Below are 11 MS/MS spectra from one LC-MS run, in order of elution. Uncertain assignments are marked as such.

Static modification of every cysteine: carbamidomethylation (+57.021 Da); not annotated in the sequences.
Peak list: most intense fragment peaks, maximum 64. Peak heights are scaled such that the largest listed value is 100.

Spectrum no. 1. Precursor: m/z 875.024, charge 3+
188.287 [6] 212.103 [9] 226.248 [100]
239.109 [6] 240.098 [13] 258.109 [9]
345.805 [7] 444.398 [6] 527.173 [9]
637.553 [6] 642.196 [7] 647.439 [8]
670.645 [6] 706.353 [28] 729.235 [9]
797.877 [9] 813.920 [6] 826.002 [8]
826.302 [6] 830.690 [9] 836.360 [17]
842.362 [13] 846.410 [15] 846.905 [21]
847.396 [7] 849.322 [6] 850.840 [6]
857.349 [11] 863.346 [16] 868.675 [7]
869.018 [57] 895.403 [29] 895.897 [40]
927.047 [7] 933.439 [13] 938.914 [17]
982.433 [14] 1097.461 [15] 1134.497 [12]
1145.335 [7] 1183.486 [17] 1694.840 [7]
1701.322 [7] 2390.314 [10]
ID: EQGDDDSSPNS(ph)PNDRTESSHLQK
Confidence in the match: 0.90
Peak assignments: 212.103 int(PN); 240.098 b2-H2O; 258.109 b2; 527.173 b5-H2O; 706.353 y12 2+; 729.235 b7-H2O; 842.362 precursor-H3PO4 3+; 846.410 y15-H3PO4 2+; 846.905 y15-H3PO4 2+ 13C; 869.018 precursor-H2O 3+; 895.403 y15 2+; 895.897 y15 2+ 13C; 933.439 y17-H3PO4 2+; 938.914 y16 2+; 982.433 y17 2+; 1097.461 y19 2+; 1134.497 y21-H3PO4 2+; 1183.486 y21 2+

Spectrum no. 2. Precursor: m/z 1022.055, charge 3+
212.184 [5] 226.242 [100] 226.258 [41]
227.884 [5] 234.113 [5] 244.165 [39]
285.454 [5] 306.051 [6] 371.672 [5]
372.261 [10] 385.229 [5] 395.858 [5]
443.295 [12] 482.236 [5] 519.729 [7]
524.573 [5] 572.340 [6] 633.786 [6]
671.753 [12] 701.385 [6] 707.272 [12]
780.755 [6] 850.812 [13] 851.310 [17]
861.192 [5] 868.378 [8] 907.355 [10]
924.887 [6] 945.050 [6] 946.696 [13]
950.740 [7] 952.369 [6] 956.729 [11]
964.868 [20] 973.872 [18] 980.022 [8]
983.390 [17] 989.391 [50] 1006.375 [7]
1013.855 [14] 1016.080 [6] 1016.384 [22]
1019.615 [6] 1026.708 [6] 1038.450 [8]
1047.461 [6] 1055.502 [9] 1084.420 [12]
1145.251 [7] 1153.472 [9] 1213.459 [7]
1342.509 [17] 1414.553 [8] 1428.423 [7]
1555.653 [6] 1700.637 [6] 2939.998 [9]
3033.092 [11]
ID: KHTDDQDEDEEAGDDIDTS(ph)S(ph)EEAKPK
Confidence in the match: 0.65
Alternatives: KHTDDQDEDEEAGDDIDT(ph)SS(ph)EEAKPK (confidence 0.25)
The fragments leave the site open.
Peak assignments, assuming the first: 244.165 y2; 372.261 y3; 443.295 y4; 482.236 b4; 519.729 y9-H3PO4 2+; 572.340 y5; 633.786 y11-H3PO4 2+; 671.753 b11 2+; 701.385 y6; 707.272 b12 2+; 850.812 b15 2+; 851.310 b15 2+ 13C; 868.378 y7; 907.355 b16 2+; 952.369 b8-NH3; 964.868 b17 2+; 989.391 precursor-H3PO4 3+; 1006.375 b18-H2O 2+; 1016.384 precursor-NH3 3+; 1038.450 y9-H3PO4; 1084.420 b9; 1153.472 y10-H3PO4; 1213.459 b10; 1342.509 b11

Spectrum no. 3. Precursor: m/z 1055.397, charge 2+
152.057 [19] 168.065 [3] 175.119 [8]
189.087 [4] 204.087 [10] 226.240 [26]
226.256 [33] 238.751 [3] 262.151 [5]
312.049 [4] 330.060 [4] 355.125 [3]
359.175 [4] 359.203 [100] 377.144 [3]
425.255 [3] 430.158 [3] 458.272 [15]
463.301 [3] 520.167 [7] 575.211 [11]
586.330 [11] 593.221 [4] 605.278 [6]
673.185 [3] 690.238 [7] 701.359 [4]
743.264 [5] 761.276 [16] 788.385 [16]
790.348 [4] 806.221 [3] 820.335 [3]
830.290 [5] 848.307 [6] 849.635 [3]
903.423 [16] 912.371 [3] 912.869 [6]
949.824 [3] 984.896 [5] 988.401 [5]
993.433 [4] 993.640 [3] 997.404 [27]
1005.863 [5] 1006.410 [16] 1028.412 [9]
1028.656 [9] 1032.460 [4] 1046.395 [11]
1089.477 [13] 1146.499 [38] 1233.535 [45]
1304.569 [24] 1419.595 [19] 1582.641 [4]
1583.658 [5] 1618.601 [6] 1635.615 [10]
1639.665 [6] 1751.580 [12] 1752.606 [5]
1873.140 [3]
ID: STS(ph)DGYDASGGEDSDQVPSR
Confidence in the match: 0.95
Peak assignments: 175.119 y1; 189.087 b2; 262.151 y2; 359.203 y3; 430.158 b5-H3PO4; 458.272 y4; 586.330 y5; 593.221 b6-H3PO4; 673.185 b6-H2O; 701.359 y6; 788.385 y7; 806.221 b7; 820.335 y16 2+; 903.423 y8; 912.371 y18-H3PO4 2+; 912.869 y18-H3PO4 2+ 13C; 1006.410 precursor-H3PO4 2+; 1032.460 y9; 1046.395 precursor-H2O 2+; 1089.477 y10; 1146.499 y11; 1233.535 y12; 1304.569 y13; 1419.595 y14; 1582.641 y15; 1583.658 y15 13C; 1639.665 y16; 1751.580 b17

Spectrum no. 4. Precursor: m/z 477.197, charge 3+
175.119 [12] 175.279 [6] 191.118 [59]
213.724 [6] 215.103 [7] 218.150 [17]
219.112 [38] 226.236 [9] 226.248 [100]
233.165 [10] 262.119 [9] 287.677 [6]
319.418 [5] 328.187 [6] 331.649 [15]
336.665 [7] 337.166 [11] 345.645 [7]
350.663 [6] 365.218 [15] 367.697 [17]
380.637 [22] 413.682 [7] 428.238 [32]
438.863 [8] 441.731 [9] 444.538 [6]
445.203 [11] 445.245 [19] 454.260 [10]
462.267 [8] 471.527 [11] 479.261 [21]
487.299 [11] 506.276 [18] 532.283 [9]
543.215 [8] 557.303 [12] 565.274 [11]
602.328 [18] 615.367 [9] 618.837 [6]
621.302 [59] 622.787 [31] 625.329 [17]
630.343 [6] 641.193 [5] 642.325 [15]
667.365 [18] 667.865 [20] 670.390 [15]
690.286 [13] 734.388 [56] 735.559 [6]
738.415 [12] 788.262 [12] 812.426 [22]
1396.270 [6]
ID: SDS(ph)RDFYNFAK
Confidence in the match: 0.98
Peak assignments: 218.150 y2; 345.645 b6-H3PO4 2+; 365.218 y3; 444.538 precursor-H3PO4 3+; 471.527 precursor-NH3 3+; 479.261 y4; 543.215 b5-H3PO4; 565.274 y9-H3PO4 2+; 622.787 y10-H3PO4 2+; 641.193 b5; 642.325 y5; 690.286 b6-H3PO4; 788.262 b6

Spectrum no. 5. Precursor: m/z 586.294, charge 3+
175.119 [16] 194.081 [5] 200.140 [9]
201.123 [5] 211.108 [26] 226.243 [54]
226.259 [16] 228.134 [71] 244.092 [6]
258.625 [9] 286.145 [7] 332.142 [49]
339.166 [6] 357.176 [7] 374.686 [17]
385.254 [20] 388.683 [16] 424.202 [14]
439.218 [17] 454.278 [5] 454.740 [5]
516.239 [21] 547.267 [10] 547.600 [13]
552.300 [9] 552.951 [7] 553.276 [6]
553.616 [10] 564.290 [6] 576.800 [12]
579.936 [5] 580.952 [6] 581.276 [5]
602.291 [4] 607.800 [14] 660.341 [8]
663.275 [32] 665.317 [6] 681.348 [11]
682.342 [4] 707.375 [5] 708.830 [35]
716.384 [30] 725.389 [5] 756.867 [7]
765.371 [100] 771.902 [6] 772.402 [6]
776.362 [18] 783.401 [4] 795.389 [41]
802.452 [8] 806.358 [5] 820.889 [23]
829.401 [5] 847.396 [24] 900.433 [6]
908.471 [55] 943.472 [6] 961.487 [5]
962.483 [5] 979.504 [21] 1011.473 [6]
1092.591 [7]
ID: VQLSDSVQGYKS(ph)PLR
Confidence in the match: 0.99
Peak assignments: 175.119 y1; 200.140 a2; 211.108 b2-NH3; 228.134 b2; 385.254 y3; 454.278 y4-H3PO4; 564.290 y9 2+; 607.800 y10 2+; 665.317 y11 2+; 708.830 y12 2+; 716.384 y13-H3PO4 2+; 765.371 y13 2+; 802.452 y7-H3PO4; 820.889 y14-NH3 2+; 829.401 y14 2+; 900.433 y7; 1011.473 y8-NH3

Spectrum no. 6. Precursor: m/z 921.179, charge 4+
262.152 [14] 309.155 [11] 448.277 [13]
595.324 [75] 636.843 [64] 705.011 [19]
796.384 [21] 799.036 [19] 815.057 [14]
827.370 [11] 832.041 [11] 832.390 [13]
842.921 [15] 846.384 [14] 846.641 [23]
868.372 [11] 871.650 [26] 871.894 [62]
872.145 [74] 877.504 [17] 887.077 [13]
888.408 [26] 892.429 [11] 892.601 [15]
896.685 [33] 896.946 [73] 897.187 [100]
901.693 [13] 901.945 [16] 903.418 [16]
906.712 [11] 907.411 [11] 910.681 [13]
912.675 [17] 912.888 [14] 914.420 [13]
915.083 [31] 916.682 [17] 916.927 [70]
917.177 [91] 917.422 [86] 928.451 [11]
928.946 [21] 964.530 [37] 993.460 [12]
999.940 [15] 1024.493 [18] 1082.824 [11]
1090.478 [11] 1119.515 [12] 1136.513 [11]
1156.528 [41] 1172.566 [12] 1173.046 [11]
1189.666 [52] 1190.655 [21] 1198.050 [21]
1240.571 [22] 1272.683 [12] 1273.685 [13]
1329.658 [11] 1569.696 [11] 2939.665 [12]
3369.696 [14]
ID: VVTHNNMLDSEVDDKEGDANKT(ph)PQSSTLQSITK
Confidence in the match: 0.90
Peak assignments: 448.277 y4; 595.324 y11 2+; 636.843 y12-H3PO4 2+; 705.011 y19 3+; 796.384 b7; 846.384 y30 4+; 846.641 y30 4+ 13C; 871.650 y31 4+; 871.894 y31 4+ 13C; 872.145 y31 4+ 13C2; 877.504 y8; 892.429 b8-NH3; 896.685 precursor-H3PO4 4+; 906.712 b24 3+; 916.682 precursor-H2O 4+; 916.927 precursor-NH3 4+; 917.177 precursor-NH3 4+ 13C; 917.422 precursor-NH3 4+ 13C2; 928.451 y17 2+; 928.946 y17 2+ 13C; 964.530 y9; 999.940 b18 2+; 1024.493 b9; 1156.528 b21 2+; 1172.566 y22-H3PO4 2+; 1198.050 b22-H3PO4 2+; 1240.571 b11; 1272.683 y12-H3PO4; 1273.685 y12-H3PO4 13C; 1569.696 b14

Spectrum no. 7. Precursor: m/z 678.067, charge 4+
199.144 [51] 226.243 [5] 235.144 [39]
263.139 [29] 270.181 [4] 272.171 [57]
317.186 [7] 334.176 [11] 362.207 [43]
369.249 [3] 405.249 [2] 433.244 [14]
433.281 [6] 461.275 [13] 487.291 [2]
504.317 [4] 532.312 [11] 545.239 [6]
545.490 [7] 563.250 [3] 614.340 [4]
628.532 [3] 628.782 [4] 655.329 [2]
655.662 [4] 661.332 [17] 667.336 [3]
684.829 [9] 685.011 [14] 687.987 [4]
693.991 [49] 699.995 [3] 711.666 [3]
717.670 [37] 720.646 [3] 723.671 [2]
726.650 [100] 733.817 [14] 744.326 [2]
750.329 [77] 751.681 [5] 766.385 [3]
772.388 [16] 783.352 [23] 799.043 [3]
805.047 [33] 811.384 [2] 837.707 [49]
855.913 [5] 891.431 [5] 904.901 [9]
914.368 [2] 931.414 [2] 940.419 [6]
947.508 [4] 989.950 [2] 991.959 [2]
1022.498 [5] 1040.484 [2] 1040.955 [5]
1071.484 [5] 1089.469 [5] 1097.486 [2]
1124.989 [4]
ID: VVYVAPPRPPS(ph)PVREGSEEGSS(ph)PR
Confidence in the match: 0.75
Alternatives: VVYVAPPRPPS(ph)PVREGSEEGS(ph)SPR (confidence 0.10)
The fragments leave the site open.
Peak assignments, assuming the first: 199.144 b2; 235.144 int(VY-CO); 263.139 int(VY); 272.171 y2; 334.176 int(YVA); 362.207 b3; 433.244 int(VYVA); 433.281 a4; 461.275 b4; 504.317 a5; 532.312 b5; 628.532 y22 4+; 628.782 y22 4+ 13C; 684.829 y13-H3PO4 2+; 726.650 y19 3+; 733.817 y13 2+; 750.329 y20 3+; 783.352 y21 3+; 837.707 y22 3+; 914.368 y16 2+; 991.959 y18-H3PO4 2+; 1040.484 y19-H3PO4 2+; 1089.469 y19 2+; 1124.989 y20 2+

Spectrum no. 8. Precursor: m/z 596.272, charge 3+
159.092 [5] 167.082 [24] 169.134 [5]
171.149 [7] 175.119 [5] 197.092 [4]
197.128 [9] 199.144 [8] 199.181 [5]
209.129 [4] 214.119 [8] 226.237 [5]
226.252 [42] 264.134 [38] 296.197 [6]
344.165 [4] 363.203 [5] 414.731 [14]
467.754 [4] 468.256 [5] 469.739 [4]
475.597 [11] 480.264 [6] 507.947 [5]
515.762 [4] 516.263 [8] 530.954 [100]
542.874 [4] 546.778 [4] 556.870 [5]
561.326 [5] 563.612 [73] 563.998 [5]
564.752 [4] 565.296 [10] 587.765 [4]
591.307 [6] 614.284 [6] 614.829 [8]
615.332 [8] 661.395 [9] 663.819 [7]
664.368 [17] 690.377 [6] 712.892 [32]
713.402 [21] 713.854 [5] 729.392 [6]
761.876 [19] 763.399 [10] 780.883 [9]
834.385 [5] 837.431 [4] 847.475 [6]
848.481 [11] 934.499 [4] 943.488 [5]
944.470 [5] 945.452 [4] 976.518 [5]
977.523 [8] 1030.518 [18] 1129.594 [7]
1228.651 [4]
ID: S(ph)PPVVVSDVS(ph)EDKLR
Confidence in the match: 0.99
Peak assignments: 167.082 b2-H3PO4; 169.134 int(PV-CO); 171.149 int(VV-CO); 175.119 y1; 197.128 int(PV); 199.144 int(VV); 264.134 b3-H3PO4; 296.197 int(PVV); 363.203 b4-H3PO4; 414.731 y7-H3PO4 2+; 515.762 y9-H3PO4 2+; 563.612 precursor-H3PO4 3+; 564.752 y9 2+; 565.296 y10-H3PO4 2+; 614.284 y10 2+; 614.829 y11-H3PO4 2+; 615.332 y11-H3PO4 2+ 13C; 663.819 y11 2+; 664.368 y12-H3PO4 2+; 712.892 y13-H3PO4 2+; 729.392 y6-H3PO4; 761.876 y13 2+; 763.399 b8-H3PO4; 943.488 y8-H3PO4; 1030.518 y9-H3PO4; 1129.594 y10-H3PO4; 1228.651 y11-H3PO4

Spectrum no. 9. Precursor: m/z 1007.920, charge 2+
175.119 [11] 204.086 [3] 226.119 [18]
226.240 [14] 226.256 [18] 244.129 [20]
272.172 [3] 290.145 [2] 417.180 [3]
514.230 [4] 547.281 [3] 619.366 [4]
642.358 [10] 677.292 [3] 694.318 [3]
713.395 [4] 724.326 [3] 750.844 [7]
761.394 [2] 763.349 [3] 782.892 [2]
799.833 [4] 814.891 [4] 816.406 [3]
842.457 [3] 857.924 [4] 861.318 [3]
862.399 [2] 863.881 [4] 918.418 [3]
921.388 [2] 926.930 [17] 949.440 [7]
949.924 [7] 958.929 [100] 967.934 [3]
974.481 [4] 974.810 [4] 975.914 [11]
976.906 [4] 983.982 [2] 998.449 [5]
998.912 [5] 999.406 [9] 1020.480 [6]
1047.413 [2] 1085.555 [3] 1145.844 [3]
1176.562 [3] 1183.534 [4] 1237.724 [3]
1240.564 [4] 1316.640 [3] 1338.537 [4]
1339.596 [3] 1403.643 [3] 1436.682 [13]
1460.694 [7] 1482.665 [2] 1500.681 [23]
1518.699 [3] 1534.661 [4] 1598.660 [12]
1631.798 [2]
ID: (ac)-MDKPYGYASVS(ph)M(ox)SGIDR
Confidence in the match: 0.98
Peak assignments: 175.119 y1; 244.129 int(DK); 290.145 y2; 417.180 b3; 514.230 b4; 547.281 y5; 677.292 b5; 694.318 y6; 750.844 y14-H3PO4 2+; 763.349 y7-H3PO4; 799.833 y14 2+; 814.891 y15-H3PO4 2+; 861.318 y7; 862.399 y8-H3PO4; 863.881 y15 2+; 921.388 y16 2+; 949.440 y9-H3PO4; 958.929 precursor-H3PO4 2+; 975.914 precursor-CH4SO 2+; 998.912 precursor-H2O 2+; 999.406 precursor-NH3 2+; 1020.480 y10-H3PO4; 1047.413 y9; 1183.534 y11-H3PO4; 1240.564 y12-H3PO4; 1338.537 y12; 1403.643 y13-H3PO4; 1500.681 y14-H3PO4; 1534.661 y14-CH4SO; 1598.660 y14

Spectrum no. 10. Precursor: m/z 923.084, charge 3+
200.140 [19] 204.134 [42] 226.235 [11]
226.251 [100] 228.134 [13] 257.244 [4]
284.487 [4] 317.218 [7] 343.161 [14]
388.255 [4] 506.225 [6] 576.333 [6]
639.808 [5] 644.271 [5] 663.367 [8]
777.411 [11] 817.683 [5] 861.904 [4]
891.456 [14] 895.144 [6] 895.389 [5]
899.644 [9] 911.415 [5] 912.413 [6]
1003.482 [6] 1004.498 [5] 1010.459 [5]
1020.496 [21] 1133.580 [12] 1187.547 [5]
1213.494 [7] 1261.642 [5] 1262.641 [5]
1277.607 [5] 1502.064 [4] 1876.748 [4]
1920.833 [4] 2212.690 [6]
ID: NIDYSS(ph)PSSVTSSTQLENNSSTAIGK
Confidence in the match: 0.75
Alternatives: NIDYS(ph)SPSSVTSSTQLENNSSTAIGK (confidence 0.10)
The fragments leave the site open.
Peak assignments, assuming the first: 200.140 a2; 204.134 y2; 228.134 b2; 317.218 y3; 343.161 b3; 388.255 y4; 506.225 b4; 576.333 y6; 663.367 y7; 777.411 y8; 891.456 y9; 1004.498 y20 2+; 1020.496 y10; 1133.580 y11; 1261.642 y12; 1262.641 y12 13C

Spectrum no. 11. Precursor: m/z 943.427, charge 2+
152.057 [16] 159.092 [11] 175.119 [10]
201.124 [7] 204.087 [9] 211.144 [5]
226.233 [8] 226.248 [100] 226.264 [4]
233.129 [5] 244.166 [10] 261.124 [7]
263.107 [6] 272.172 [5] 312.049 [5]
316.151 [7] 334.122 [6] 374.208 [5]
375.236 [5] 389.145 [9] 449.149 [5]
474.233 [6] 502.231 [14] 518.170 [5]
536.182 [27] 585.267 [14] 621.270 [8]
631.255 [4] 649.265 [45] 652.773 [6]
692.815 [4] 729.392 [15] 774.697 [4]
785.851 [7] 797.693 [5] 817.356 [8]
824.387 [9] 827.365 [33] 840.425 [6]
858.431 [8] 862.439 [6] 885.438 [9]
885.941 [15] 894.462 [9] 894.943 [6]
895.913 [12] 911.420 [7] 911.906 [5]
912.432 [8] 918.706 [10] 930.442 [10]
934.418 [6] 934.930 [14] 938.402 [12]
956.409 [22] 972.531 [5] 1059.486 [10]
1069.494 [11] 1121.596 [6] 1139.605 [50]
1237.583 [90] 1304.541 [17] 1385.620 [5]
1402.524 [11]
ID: ISDWM(ox)PAIEPTSS(ph)ISR
Confidence in the match: 0.50
Alternatives: ISDWM(ox)PAIEPTS(ph)SISR (confidence 0.25); ISDWM(ox)PAIEPT(ph)SSISR (confidence 0.15)
The fragments leave the site open.
Peak assignments, assuming the first: 159.092 imm(W); 175.119 y1; 201.124 b2; 316.151 b3; 334.122 int(WM(ox)); 375.236 y3; 389.145 int(SDW); 449.149 int(DWM(ox)); 474.233 a4; 502.231 b4; 536.182 int(SDWM(ox)); 585.267 b5-CH4SO; 621.270 a5; 631.255 b5-H2O; 649.265 b5; 692.815 y12 2+; 729.392 y7-H3PO4; 785.851 y13 2+; 817.356 b7; 827.365 y7; 858.431 y8-H3PO4; 911.420 precursor-CH4SO 2+; 912.432 b8-H2O; 930.442 b8; 934.418 precursor-H2O 2+; 938.402 y8-H2O; 956.409 y8; 1059.486 b9; 1069.494 y9; 1139.605 y11-H3PO4; 1237.583 y11

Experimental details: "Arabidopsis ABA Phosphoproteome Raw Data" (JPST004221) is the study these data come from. The sample material stems from Arabidopsis thaliana. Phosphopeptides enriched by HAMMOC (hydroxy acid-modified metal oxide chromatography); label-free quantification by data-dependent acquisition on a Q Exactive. Sample details: strain: Col-0; genotype: wild type; material: root; treatment: abscisic acid (ABA); dose: 50 µM; time: 0 min; extract: phosphopeptide enrichment (HAMMOC). Digestion protease: trypsin. The peptide ions were fragmented by HCD; the mass spectrometer was Q Exactive.